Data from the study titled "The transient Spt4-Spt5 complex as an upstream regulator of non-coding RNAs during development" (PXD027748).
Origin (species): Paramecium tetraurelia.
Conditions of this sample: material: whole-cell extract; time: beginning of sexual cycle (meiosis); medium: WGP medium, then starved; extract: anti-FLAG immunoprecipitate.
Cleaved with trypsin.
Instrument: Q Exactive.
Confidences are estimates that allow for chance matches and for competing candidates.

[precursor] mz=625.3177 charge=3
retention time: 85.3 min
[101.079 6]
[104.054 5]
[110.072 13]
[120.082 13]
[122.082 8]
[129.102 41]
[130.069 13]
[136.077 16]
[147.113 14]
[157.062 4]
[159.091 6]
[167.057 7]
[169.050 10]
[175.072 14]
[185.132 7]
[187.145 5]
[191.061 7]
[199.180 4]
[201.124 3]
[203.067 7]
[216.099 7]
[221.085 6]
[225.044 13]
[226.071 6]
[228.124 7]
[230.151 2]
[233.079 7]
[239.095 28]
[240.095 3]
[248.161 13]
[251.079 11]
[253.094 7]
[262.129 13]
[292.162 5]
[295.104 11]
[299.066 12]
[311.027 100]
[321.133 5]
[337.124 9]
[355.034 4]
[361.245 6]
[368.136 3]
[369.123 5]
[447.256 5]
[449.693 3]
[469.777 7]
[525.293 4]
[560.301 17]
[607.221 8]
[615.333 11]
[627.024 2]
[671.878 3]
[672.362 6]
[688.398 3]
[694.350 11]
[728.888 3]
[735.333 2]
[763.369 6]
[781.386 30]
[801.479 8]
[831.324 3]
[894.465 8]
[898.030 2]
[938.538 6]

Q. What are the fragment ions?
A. 147.113 -> y1 +K; 248.161 -> y2 +T; 361.245 -> y3 +L; 688.398 -> y6 +NNV; 801.479 -> y7 +L; 938.538 -> y8 +H; 469.777 -> y8(2+); 615.333 -> y10(2+) +YQ; 671.878 -> y11(2+) +L; 728.888 -> y12(2+) +N; 203.067 -> b2 +DS; 129.102 -> y1-H2O; 230.151 -> y2-H2O; 525.293 -> y9-NH3(2+); 175.072 -> a2; 110.072 -> imm(H); 136.077 -> imm(Y)

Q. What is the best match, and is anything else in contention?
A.
1. DSNTNLYQHLNNVLTK - 0.99

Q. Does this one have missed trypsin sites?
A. There are none.

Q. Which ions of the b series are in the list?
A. b2.